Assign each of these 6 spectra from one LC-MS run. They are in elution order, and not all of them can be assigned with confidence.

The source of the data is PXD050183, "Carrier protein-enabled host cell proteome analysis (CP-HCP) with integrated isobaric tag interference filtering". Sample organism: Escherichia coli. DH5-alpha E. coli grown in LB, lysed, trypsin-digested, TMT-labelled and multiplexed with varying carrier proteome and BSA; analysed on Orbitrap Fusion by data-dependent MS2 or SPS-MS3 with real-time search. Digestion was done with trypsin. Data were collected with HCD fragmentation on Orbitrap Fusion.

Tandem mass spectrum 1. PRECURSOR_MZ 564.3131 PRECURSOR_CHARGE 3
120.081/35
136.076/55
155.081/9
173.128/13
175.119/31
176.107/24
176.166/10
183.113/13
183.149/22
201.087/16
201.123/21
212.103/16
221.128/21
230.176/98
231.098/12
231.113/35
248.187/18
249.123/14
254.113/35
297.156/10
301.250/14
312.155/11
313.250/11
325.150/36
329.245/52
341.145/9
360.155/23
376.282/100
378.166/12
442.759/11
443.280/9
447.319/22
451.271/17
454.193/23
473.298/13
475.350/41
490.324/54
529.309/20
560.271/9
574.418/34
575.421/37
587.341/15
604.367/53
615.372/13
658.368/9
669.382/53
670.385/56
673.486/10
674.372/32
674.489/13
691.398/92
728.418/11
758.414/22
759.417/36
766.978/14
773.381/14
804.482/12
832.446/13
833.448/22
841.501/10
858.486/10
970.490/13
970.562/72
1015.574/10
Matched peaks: 175.119 -> y1, 529.309 -> y5, 758.414 -> y7, 329.245 -> b1, 669.382 -> b4, 832.446 -> b5, 136.076 -> immonium Y, 670.385 -> b4 isotope, 759.417 -> y7 isotope, 833.448 -> b5 isotope
Proposed peptide: (+229.16)-VPQDYVTQSGPLR via the M+2 peak
Est. probability: 65%

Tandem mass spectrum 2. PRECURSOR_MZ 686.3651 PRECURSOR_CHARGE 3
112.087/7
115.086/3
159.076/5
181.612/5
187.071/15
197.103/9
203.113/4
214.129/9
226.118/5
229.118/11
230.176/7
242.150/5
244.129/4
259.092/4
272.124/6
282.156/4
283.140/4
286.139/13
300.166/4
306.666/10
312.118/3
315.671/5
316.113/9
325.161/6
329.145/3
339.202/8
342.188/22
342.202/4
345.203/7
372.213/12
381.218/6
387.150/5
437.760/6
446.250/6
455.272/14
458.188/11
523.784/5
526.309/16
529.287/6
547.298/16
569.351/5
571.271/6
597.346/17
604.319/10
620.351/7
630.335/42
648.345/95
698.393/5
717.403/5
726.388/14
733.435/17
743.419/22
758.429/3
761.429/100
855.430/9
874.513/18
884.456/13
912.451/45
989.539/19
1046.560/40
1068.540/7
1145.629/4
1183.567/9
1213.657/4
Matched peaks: -
Proposed peptide: unassigned

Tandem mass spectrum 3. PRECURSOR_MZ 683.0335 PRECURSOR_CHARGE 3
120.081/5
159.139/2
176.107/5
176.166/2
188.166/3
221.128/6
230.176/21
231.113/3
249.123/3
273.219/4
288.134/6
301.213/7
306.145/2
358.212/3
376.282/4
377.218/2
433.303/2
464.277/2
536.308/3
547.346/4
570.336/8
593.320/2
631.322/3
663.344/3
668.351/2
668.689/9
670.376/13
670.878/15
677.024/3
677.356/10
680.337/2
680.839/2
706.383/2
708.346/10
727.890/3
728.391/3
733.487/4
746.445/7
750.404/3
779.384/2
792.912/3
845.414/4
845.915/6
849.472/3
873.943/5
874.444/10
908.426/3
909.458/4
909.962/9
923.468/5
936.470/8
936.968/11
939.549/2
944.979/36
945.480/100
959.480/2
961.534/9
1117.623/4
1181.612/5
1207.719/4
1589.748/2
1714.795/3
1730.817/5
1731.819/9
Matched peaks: -
Proposed peptide: no peptide assigned

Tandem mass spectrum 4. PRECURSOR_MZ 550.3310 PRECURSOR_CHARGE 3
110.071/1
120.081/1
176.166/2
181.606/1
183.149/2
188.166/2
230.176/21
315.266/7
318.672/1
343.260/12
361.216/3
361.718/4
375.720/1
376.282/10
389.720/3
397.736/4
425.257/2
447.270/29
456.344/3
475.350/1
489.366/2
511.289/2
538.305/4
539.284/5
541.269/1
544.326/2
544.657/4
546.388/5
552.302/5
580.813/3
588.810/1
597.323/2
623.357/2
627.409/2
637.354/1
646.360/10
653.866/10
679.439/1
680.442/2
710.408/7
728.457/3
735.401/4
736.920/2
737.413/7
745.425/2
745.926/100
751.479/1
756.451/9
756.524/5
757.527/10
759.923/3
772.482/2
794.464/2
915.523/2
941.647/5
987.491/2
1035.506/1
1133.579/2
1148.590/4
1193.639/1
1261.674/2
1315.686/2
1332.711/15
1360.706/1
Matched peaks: -
Proposed peptide: not identified

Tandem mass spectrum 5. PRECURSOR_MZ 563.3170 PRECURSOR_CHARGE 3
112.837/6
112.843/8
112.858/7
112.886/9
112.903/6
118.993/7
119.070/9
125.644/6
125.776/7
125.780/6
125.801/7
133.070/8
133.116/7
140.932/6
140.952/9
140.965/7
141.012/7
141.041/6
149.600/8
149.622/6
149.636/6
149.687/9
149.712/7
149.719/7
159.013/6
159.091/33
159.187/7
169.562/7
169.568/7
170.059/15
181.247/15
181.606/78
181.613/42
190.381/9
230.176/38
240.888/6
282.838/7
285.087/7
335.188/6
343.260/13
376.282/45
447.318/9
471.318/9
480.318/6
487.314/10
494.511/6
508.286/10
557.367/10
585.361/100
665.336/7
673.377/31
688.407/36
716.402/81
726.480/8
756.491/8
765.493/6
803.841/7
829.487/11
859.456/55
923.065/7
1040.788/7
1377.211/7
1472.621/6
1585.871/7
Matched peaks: 376.282 -> y1, 487.314 -> y2, 673.377 -> y4, 859.456 -> y5, 343.260 -> b1, 471.318 -> b3, 585.361 -> b4, 716.402 -> b5, 829.487 -> b6, 557.367 -> a4, 688.407 -> a5, 159.091 -> immonium W
Proposed peptide: (+229.16)-IGANMIWDAE(-18.01)K(+229.16)
Est. probability: 50%
Close rivals: (+229.16)-IGANMIWD(-18.01)AEK(+229.16), 40%
Same sequence; the site is what is uncertain.
From protein: Cysteine synthase A (cysK, P0ABK6) | Location: 45-55

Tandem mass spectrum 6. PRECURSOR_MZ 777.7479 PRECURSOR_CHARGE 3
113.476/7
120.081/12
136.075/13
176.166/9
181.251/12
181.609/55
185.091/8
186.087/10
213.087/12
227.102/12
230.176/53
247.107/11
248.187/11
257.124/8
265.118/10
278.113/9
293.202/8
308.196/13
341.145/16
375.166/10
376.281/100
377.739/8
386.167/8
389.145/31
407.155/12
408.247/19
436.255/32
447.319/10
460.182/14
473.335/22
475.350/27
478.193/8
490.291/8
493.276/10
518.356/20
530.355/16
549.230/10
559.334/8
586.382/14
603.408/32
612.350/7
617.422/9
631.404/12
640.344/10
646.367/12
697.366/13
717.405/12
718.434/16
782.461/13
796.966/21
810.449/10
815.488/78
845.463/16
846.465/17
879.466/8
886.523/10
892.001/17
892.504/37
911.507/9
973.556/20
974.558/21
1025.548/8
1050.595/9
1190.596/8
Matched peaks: 376.281 -> y1, 475.350 -> y2, 603.408 -> y3, 718.434 -> y4, 815.488 -> y5, 408.247 -> y5++, 886.523 -> y6, 973.556 -> y7, 892.001 -> y15++, 407.155 -> b3, 478.193 -> b4, 549.230 -> b5, 586.382 -> y3-NH3, 389.145 -> b3-H2O, 460.182 -> b4-H2O, 265.118 -> a2, 185.091 -> int PD-CO, 186.087 -> int NA, 213.087 -> int PD, 257.124 -> int NAA, 278.113 -> int YN, 308.196 -> int PPL, 341.145 -> int PDQ, 436.255 -> int PPLQ, 493.276 -> int PPLQG, 640.344 -> int PPLQGF, 120.081 -> immonium F, 136.075 -> immonium Y, 974.558 -> y7 isotope
Proposed peptide: EYNAAPPLQGFGISAPDQVK(+229.16)
Est. probability: 99%
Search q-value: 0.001 | From protein: Tryptophan synthase alpha chain (trpA, Q8X7B5) | Location: 202-221